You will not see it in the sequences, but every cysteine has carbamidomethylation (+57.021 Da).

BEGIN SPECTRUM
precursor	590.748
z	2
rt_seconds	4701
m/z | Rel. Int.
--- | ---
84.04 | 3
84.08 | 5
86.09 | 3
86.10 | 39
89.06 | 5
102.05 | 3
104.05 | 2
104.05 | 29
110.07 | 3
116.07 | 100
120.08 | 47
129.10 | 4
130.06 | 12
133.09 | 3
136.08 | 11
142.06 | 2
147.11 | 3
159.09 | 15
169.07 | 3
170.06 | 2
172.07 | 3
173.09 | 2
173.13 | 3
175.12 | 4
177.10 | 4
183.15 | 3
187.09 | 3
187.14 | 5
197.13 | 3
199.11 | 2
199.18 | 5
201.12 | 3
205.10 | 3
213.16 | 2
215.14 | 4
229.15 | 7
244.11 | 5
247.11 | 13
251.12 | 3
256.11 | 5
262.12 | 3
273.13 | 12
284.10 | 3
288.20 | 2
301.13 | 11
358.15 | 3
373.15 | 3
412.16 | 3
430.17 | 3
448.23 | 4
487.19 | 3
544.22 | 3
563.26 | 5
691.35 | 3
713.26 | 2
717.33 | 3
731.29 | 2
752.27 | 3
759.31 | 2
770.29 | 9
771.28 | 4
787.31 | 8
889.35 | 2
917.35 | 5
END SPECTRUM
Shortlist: {"NWGEGWGFMP": "99%"}
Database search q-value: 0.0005
Specificity: one end was not made by the enzyme
Order not shown by the fragments: N1-W2, G5-G7
Assignments: 116.07 y1 | 120.08 F immonium | 104.05 M immonium | 159.09 W immonium | 247.11 y2 | 273.13 a2 | 301.13 b2 | 770.29 b7-NH3 | 787.31 b7 | 244.11 int. WG | 177.10 int. GF-CO | 284.10 b2-NH3 | 205.10 int. GF | 358.15 b3 | 487.19 b4 | 84.04 E-H2O immonium | 373.15 int. WGE | 430.17 int. WGEG | 102.05 E immonium | 713.26 b6-NH3

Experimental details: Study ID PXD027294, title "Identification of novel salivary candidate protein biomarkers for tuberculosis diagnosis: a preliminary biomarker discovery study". Sample source (organism): Homo sapiens. The proteins were cleaved with trypsin. Recorded with HCD fragmentation (instrument: Q Exactive).